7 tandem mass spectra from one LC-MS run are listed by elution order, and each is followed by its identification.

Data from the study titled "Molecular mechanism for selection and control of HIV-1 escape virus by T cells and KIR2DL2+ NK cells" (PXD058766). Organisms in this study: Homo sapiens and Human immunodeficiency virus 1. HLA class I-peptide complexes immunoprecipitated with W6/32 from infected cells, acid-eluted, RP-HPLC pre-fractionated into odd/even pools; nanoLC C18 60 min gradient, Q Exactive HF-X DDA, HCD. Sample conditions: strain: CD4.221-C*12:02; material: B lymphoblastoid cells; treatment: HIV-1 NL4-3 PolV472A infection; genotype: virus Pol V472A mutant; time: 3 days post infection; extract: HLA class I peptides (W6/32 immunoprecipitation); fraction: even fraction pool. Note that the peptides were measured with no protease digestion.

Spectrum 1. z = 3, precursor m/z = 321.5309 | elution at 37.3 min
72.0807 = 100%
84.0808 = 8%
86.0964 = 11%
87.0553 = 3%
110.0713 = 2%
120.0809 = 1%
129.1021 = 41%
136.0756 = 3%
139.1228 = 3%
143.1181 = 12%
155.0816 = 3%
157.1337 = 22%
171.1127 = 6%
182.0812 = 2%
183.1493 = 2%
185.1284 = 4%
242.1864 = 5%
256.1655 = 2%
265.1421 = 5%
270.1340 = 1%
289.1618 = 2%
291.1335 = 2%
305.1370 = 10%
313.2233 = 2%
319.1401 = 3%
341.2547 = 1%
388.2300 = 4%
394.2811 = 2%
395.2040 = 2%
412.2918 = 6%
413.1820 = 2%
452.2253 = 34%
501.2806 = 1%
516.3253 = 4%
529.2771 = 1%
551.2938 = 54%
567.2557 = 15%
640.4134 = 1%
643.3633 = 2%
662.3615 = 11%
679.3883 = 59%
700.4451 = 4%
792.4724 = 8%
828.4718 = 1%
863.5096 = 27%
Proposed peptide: VAIKVGGRY
How sure: near certain, 99%
Competing matches: none in contention
Fragment assignments: {"immonium V": 72.0807, "immonium K-NH3": 84.0808, "immonium L/I": 86.0964, "immonium Y": 136.0756, "a(2)": 143.1181, "int(AI-CO)": 157.1337, "b(2)": 171.1127, "y(1)": 182.0812, "int(AI)": 185.1284, "int(IK)": 242.1864, "int(AIK)": 313.2233, "int(IKV)": 341.2547, "y(7)-NH3 2+": 388.2300, "b(4)-H2O": 394.2811, "y(3)": 395.2040, "b(4)": 412.2918, "y(4)": 452.2253, "y(5)": 551.2938, "y(6)-NH3": 662.3615, "y(6)": 679.3883, "y(7)": 792.4724, "y(8)": 863.5096}

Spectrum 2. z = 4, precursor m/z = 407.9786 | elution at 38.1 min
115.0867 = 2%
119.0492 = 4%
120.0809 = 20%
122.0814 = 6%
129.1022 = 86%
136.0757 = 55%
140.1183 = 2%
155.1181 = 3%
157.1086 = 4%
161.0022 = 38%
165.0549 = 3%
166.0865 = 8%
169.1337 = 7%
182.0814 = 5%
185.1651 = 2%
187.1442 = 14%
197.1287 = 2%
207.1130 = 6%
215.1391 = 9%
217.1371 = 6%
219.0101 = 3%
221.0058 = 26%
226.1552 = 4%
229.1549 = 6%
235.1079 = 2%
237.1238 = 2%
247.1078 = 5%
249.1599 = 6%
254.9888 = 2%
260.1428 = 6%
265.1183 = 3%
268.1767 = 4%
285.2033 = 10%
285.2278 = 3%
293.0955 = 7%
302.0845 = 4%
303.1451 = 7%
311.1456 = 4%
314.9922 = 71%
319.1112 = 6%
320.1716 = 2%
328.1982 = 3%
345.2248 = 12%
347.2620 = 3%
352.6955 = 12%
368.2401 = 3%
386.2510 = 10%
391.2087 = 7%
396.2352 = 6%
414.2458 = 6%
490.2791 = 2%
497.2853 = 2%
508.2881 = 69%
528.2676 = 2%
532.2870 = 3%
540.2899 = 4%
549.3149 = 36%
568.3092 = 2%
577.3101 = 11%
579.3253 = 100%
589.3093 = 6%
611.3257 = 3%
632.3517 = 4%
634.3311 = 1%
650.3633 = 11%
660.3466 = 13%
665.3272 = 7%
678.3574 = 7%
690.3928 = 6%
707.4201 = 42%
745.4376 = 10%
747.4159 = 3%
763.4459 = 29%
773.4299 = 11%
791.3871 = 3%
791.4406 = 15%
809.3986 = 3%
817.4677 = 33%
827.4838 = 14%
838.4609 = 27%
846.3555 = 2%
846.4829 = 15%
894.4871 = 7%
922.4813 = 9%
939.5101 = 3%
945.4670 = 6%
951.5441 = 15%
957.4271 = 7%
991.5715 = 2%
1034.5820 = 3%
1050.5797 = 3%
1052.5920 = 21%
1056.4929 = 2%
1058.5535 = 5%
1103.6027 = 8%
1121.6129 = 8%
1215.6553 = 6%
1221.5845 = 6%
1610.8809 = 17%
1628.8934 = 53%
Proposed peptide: RKEYTLMKAYRVA
How sure: near certain, 99%
Competing matches: none in contention
Fragment assignments: {"immonium Y": 136.0757, "int(TL-CO)": 187.1442, "int(TL-H2O)": 197.1287, "int(AY-CO)": 207.1130, "int(TL)": 215.1391, "int(AY)": 235.1079, "int(YT-CO)": 237.1238, "int(YT-H2O)": 247.1078, "int(MK)": 260.1428, "int(YT)": 265.1183, "b(2)-NH3": 268.1767, "b(2)": 285.2033, "int(YR)": 320.1716, "y(3)-NH3": 328.1982, "y(3)": 345.2248, "a(3)": 386.2510, "int(AYR)": 391.2087, "b(3)-H2O": 396.2352, "b(3)": 414.2458, "y(4)-H2O": 490.2791, "y(4)": 508.2881, "a(4)": 549.3149, "b(4)": 577.3101, "y(5)": 579.3253, "b(10)-NH3 2+": 634.3311, "a(5)": 650.3633, "b(5)-H2O": 660.3466, "b(5)": 678.3574, "y(6)-NH3": 690.3928, "y(6)": 707.4201, "a(6)": 763.4459, "b(6)-H2O": 773.4299, "b(6)": 791.4406, "y(7)": 838.4609, "a(7)": 894.4871, "b(7)": 922.4813, "y(8)": 951.5441, "y(9)-H2O": 1034.5820, "b(8)": 1050.5797, "y(9)": 1052.5920, "b(9)-H2O": 1103.6027, "b(9)": 1121.6129, "y(10)": 1215.6553, "prec": 1628.8934}

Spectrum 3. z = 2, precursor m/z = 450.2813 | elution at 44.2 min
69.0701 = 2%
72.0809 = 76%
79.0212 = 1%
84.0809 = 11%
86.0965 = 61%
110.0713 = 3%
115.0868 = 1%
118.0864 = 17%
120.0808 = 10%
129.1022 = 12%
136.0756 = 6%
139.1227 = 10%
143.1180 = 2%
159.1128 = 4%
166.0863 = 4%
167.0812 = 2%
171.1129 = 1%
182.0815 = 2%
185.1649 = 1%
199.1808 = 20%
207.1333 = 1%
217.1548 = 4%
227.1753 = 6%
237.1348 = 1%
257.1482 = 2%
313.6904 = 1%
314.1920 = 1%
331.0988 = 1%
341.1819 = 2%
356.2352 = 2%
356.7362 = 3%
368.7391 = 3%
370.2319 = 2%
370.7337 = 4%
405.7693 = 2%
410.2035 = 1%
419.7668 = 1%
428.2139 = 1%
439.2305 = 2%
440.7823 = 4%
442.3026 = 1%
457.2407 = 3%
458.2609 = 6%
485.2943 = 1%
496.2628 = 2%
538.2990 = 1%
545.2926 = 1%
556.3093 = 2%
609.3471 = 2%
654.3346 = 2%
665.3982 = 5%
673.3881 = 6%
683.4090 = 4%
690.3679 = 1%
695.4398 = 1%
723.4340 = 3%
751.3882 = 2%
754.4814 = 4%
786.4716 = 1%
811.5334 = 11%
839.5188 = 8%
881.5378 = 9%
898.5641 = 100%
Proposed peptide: ILKSPGSVV
How sure: near certain, 99%
Competing matches: none in contention
Fragment assignments: {"immonium V": 72.0809, "immonium K-NH3": 84.0809, "immonium L/I": 86.0965, "y(1)": 118.0864, "a(2)": 199.1808, "y(2)": 217.1548, "b(2)": 227.1753, "int(PGSV)": 341.1819, "b(4)": 442.3026, "y(5)": 458.2609, "y(6)": 545.2926, "b(7)-H2O": 665.3982, "y(7)": 673.3881, "b(7)": 683.4090, "y(8)": 786.4716}

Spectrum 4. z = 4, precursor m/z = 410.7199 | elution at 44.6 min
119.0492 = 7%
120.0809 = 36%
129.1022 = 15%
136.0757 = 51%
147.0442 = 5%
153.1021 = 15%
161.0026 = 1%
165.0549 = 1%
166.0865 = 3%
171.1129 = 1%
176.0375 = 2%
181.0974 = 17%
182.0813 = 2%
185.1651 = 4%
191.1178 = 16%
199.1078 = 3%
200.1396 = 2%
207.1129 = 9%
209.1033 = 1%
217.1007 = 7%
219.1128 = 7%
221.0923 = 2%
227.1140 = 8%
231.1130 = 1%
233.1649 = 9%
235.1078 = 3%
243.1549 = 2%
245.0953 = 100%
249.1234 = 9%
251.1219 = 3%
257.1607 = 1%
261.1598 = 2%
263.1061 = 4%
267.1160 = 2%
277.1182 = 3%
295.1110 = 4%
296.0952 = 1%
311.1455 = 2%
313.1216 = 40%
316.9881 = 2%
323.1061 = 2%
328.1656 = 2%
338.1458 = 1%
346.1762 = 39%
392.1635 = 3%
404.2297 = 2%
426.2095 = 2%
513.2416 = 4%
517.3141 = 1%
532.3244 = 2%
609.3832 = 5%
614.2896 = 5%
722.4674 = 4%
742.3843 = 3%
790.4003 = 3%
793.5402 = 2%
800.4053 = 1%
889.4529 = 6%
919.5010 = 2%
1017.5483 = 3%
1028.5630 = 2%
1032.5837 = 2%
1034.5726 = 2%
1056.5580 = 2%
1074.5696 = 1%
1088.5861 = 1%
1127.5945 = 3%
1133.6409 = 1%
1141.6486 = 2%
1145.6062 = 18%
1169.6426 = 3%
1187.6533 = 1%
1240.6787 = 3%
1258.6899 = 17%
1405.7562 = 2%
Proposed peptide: YAFLGAKFKTSAQHA
How sure: near certain, 99%
Competing matches: none in contention
Fragment assignments: {"immonium F": 120.0809, "immonium Y": 136.0757, "a(2)": 207.1129, "y(2)-H2O": 209.1033, "y(2)": 227.1140, "b(2)": 235.1078, "int(GAK)": 257.1607, "y(3)-NH3": 338.1458, "int(GAKF)": 404.2297, "y(4)": 426.2095, "y(5)": 513.2416, "y(6)": 614.2896, "y(7)": 742.3843, "y(8)": 889.4529, "y(9)": 1017.5483, "y(10)": 1088.5861, "y(11)-H2O": 1127.5945, "y(11)": 1145.6062, "y(12)-H2O": 1240.6787, "y(12)": 1258.6899, "y(13)": 1405.7562}

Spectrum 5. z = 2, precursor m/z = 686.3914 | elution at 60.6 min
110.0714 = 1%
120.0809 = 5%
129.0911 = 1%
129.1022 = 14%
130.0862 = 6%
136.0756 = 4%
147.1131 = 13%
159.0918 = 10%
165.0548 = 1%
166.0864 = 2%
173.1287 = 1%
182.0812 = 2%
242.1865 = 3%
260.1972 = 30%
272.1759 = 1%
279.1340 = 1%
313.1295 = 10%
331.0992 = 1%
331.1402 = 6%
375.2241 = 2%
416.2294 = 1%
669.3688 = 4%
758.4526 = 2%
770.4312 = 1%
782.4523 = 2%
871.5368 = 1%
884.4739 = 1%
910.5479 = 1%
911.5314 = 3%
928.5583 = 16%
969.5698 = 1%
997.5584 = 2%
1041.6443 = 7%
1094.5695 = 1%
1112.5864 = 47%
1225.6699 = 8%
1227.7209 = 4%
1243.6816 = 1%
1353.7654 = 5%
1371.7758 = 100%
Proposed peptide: GSWIGLRNLDLK
How sure: near certain, 99%
Competing matches: none in contention
Fragment assignments: {"y(1)-H2O": 129.1022, "y(1)-NH3": 130.0862, "y(1)": 147.1131, "immonium W": 159.0918, "y(2)-H2O": 242.1865, "y(2)": 260.1972, "b(3)-H2O": 313.1295, "b(3)": 331.1402, "y(3)": 375.2241, "y(6)": 758.4526, "b(7)": 770.4312, "y(7)": 871.5368, "b(8)": 884.4739, "y(8)-H2O": 910.5479, "y(8)-NH3": 911.5314, "y(8)": 928.5583, "a(9)": 969.5698, "b(9)": 997.5584, "y(9)": 1041.6443, "b(10)-H2O": 1094.5695, "b(10)": 1112.5864, "b(11)": 1225.6699, "y(10)": 1227.7209, "prec": 1371.7758}

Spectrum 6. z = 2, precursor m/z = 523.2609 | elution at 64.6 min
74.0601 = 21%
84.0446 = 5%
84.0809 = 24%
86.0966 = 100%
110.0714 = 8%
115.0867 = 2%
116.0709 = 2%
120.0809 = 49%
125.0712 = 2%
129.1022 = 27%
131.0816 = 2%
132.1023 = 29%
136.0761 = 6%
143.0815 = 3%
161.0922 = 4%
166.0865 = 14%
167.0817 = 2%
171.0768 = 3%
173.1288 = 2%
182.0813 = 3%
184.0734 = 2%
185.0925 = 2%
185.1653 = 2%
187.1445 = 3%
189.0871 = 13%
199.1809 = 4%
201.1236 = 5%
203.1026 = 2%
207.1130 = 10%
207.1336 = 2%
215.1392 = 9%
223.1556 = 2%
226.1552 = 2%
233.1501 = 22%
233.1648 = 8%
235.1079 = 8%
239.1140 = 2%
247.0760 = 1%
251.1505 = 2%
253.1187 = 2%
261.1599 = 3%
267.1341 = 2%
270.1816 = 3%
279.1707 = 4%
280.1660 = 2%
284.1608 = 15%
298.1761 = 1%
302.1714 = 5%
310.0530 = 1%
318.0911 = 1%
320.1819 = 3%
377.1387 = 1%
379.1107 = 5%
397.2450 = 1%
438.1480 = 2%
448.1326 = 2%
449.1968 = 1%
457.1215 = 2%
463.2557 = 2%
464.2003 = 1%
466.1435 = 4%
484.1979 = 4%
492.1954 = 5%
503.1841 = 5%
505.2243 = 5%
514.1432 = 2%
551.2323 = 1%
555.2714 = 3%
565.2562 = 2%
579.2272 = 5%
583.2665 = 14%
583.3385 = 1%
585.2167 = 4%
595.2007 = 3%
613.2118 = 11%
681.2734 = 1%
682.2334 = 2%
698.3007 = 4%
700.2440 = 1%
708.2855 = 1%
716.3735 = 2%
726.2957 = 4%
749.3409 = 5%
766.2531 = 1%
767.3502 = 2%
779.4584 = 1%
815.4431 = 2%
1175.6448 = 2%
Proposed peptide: HTMNVPSLF
How sure: near certain, 98%
Competing matches: none in contention
Fragment assignments: {"immonium T": 74.0601, "immonium L/I": 86.0966, "immonium H": 110.0714, "immonium F": 120.0809, "y(1)": 166.0865, "b(2)": 239.1140, "y(2)-H2O": 261.1599, "y(2)": 279.1707, "int(PSL-H2O)": 280.1660, "int(VPS)": 284.1608, "int(PSL)": 298.1761, "int(VPSL)": 397.2450, "y(4)": 463.2557, "b(4)": 484.1979, "a(5)": 555.2714, "b(5)-H2O": 565.2562, "b(5)": 583.2665, "b(7)-H2O": 749.3409, "b(7)": 767.3502}

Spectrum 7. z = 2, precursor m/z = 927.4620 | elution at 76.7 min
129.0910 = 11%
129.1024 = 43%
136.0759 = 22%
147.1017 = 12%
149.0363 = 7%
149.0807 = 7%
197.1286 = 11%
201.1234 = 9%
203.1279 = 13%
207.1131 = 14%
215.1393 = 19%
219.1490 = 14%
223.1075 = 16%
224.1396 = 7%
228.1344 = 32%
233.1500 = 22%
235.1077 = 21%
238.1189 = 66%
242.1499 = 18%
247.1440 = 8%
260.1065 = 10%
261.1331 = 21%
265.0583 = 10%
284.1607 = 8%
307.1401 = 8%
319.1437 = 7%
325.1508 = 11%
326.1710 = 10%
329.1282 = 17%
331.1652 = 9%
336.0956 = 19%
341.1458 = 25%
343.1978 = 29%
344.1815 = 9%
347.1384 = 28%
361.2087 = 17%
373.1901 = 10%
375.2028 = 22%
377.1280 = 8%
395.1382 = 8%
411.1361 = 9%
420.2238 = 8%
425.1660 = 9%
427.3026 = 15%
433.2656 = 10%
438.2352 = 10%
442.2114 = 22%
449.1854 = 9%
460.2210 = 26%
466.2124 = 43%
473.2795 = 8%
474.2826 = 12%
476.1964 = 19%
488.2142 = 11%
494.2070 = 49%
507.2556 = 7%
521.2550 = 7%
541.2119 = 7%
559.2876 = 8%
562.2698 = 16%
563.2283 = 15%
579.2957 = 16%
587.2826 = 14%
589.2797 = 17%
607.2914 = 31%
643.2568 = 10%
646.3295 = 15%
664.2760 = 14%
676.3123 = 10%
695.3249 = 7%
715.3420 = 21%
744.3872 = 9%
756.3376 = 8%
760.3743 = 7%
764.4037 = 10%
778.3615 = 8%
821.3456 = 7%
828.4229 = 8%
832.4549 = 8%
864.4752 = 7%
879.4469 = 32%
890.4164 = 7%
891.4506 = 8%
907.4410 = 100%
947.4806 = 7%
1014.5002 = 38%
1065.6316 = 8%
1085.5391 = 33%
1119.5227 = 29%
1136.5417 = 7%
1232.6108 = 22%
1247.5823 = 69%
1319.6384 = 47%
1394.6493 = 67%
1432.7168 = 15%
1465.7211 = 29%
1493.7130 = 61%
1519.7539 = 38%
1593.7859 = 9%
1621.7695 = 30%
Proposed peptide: FDLNRNFPDQFVQIT
How sure: near certain, 99%
Competing matches: none in contention
Fragment assignments: {"y(2)-H2O": 215.1393, "y(2)": 233.1500, "a(2)": 235.1077, "int(PDQ)": 341.1458, "y(3)-H2O": 343.1978, "y(3)-NH3": 344.1815, "y(3)": 361.2087, "int(QFV)": 375.2028, "int(FPDQ)": 488.2142, "int(PDQFV)": 587.2826, "b(5)": 646.3295, "int(PDQFVQ)": 715.3420, "b(6)": 760.3743, "a(7)": 879.4469, "b(7)-NH3": 890.4164, "b(7)": 907.4410, "y(8)": 947.4806, "b(9)": 1119.5227, "b(10)": 1247.5823, "b(11)": 1394.6493, "a(12)": 1465.7211, "b(12)": 1493.7130, "a(13)": 1593.7859, "b(13)": 1621.7695}